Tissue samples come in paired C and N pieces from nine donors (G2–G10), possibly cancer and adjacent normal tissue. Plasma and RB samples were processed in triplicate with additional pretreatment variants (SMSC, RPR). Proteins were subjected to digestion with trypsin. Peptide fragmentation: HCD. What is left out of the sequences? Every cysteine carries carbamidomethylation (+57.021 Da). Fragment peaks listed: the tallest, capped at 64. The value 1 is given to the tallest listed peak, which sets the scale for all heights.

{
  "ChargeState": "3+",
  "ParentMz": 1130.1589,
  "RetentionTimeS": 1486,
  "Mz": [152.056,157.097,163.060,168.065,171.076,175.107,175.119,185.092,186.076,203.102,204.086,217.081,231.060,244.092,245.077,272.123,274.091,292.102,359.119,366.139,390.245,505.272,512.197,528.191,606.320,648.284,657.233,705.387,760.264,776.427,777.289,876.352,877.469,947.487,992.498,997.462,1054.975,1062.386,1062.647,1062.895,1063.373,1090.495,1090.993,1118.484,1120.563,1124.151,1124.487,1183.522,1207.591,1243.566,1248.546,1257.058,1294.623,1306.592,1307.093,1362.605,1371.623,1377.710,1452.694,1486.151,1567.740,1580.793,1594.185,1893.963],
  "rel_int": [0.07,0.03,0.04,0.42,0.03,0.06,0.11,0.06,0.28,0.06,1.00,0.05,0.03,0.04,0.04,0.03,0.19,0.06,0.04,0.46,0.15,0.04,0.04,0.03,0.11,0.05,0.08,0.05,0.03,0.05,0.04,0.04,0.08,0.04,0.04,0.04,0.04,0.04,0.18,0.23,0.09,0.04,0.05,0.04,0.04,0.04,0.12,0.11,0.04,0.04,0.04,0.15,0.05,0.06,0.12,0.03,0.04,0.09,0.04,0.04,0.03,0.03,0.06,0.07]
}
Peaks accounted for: 175.119 is y1; 390.245 is y3; 505.272 is y4; 606.320 is y5; 705.387 is y6; 776.427 is y7; 877.469 is y8; 992.498 is y9; 1120.563 is y10; 1207.591 is y11; 1294.623 is y12; 1452.694 is y14; 997.462 is y19 2+; 1054.975 is y20 2+; 1090.495 is y21 2+; 1183.522 is y23 2+; 1257.058 is y24 2+; 1306.592 is y25 2+; 203.102 is b2; 777.289 is b7; 876.352 is b8; 1248.546 is y24-NH3 2+; 1362.605 is y26-NH3 2+; 185.092 is b2-H2O; 272.123 is b3-H2O; 760.264 is b7-NH3; 175.107 is a2; 1124.151 is precursor-H2O 3+; 1124.487 is precursor-NH3 3+; 359.119 is int(EDN); 1090.993 is y21 2+ isotope; 1307.093 is y25 2+ isotope
Putative IDs:
* TTSEDNEVFGEADANQNNGTSSQDTAVTDSKR (very strong, 99%)
Modified residues: none
Theoretical neutral mass: 3387.4571 Da
Error: -0.6 ppm
Matched intensity: 34%
Bond coverage: 19 of 31
Measured neutral mass: 3387.455 Da
Residues the ladder does not order: S3-E7, G10-E11, A14-N18, G19-T20, S30-K31